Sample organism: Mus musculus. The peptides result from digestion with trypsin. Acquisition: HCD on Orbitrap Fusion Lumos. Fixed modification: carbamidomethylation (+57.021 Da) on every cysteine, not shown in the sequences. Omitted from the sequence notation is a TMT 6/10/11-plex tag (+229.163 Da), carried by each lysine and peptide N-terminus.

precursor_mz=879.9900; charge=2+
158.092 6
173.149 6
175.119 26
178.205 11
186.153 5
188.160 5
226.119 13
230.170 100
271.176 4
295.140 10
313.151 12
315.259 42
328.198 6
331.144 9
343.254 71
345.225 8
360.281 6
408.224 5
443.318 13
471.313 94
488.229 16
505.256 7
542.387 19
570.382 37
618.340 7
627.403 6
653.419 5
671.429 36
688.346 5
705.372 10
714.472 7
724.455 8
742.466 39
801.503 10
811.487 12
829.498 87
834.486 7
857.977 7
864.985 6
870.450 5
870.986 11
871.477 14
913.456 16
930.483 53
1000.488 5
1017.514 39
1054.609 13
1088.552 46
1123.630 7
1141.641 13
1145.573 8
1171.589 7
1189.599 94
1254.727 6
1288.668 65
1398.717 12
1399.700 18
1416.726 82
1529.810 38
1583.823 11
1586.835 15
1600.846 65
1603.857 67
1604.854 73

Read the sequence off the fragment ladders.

Neutral precursor mass: 1757.965 Da, from m/z 879.9900 at charge 2+.

y ions, from the C-terminus, starting at water plus a proton (19.018):
y1 175.119: +156.101 = R
y3 345.225: +170.106 = maybe A + V, or G + L/I; order not shown
y4 505.256: +160.031 = C(+57.02)
y5 618.340: +113.084 = L/I
y6 705.372: +87.032 = S
y8 930.483: +225.111 = maybe P + Q; order not shown
y9 1017.514: +87.031 = S
y10 1088.552: +71.038 = A
y11 1189.599: +101.047 = T
y12 1288.668: +99.069 = V
y13 1416.726: +128.058 = Q
Interval from the last y ion to the full peptide (MH+): 342.25 = L/I with the terminal +229.16

b series | from N-terminus | start H+ (1.007):
b1 343.254: +342.247 = L/I with the terminal +229.16
b2 471.313: +128.059 = Q
b3 570.382: +99.069 = V
b4 671.429: +101.047 = T
b5 742.466: +71.037 = A
b6 829.498: +87.032 = S
b8 1054.609: +225.111 = maybe P + Q; order not shown
b9 1141.641: +87.032 = S
b10 1254.727: +113.086 = L/I

These steps get as far as LQVTAS{225.111}SLC{170.106}R, leaving the gaps open. Any L could be I.

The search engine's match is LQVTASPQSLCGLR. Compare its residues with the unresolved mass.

225.111 Da is PQ, whose residues add up to 225.111.
170.106 Da is GL, whose residues add up to 170.106.
Calculated mass 1757.966 Da; observed 1757.965 Da.

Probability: 99%
Peak identities: 158.092 = y1-NH3+, 175.119 = y1+, 226.119 = internal PQ, 230.170 = whole tag, 271.176 = y2-NH3+, 295.140 = internal SPQ-H2O, 313.151 = internal SPQ, 315.259 = a1+, 328.198 = y3-NH3+, 331.144 = internal LCG, 343.254 = b1+, 345.225 = y3+, 443.318 = a2+, 471.313 = b2+, 488.229 = y4-NH3+, 505.256 = y4+, 542.387 = a3+, 570.382 = b3+, 618.340 = y5+, 653.419 = b4-H2O+, 671.429 = b4+, 688.346 = y6-NH3+, 705.372 = y6+, 714.472 = a5+, 724.455 = b5-H2O+, 742.466 = b5+, 801.503 = a6+, 811.487 = b6-H2O+, 829.498 = b6+, 870.986 = p-H2O++, 871.477 = p-NH3++, 913.456 = y8-NH3+, 930.483 = y8+, 1000.488 = y9-NH3+, 1017.514 = y9+, 1054.609 = b8+, 1088.552 = y10+, 1123.630 = b9-H2O+, 1141.641 = b9+, 1171.589 = y11-H2O+, 1189.599 = y11+, 1254.727 = b10+, 1288.668 = y12+, 1398.717 = y13-H2O+, 1399.700 = y13-NH3+, 1416.726 = y13+